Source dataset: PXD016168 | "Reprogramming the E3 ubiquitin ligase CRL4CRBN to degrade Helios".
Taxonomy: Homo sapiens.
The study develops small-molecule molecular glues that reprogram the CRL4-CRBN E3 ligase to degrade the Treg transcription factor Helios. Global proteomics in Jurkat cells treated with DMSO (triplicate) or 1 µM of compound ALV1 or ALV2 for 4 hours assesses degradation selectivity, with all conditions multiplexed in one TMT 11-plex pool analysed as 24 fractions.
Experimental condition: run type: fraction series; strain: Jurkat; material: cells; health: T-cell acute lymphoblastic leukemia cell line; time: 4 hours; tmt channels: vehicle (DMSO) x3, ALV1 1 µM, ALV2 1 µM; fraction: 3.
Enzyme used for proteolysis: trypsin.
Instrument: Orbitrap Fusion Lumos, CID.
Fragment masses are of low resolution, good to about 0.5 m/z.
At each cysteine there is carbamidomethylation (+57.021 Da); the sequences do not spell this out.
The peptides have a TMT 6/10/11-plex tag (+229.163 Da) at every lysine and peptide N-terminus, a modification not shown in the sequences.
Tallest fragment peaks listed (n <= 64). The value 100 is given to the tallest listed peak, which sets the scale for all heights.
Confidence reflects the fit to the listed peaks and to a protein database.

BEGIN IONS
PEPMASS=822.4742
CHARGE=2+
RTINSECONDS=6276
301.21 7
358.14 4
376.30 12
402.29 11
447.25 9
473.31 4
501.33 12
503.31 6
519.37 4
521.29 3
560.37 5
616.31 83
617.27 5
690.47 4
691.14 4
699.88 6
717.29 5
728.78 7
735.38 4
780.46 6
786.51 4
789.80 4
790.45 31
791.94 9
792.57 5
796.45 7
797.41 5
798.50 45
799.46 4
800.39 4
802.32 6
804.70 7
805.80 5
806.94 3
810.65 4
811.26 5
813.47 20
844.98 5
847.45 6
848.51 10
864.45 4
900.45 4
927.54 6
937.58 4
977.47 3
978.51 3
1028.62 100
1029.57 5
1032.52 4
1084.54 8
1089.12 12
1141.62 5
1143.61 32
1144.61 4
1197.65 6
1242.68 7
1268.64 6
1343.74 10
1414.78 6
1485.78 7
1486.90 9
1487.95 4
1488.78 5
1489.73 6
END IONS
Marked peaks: 376.30 -> y1, 447.25 -> y2, 560.37 -> y3, 780.46 -> y5, 927.54 -> y6, 1028.62 -> y7, 1143.61 -> y8, 1242.68 -> y9, 1343.74 -> y10, 301.21 -> b1, 402.29 -> b2, 501.33 -> b3, 616.31 -> b4, 717.29 -> b5, 864.45 -> b6, 1084.54 -> b8, 1197.65 -> b9, 1268.64 -> b10, 847.45 -> b6-NH3, 473.31 -> a3, 813.47 -> parent-H2O++, 617.27 -> b4 13C, 1029.57 -> y7 13C, 1144.61 -> y8 13C
Candidate: ATVN(deam)TFGYIAK (secure)
Modified residues: deamidation on N4 | Chemical formula: C71[13C]8H124N14[15N]2O21 | Monoisotopic mass: 1642.9336 Da | Error: +0.1 ppm | Explained intensity: 57% | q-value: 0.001 | Source protein: Splicing factor 3B subunit 1 (SF3B1, O75533) | Observed mass: 1642.934 Da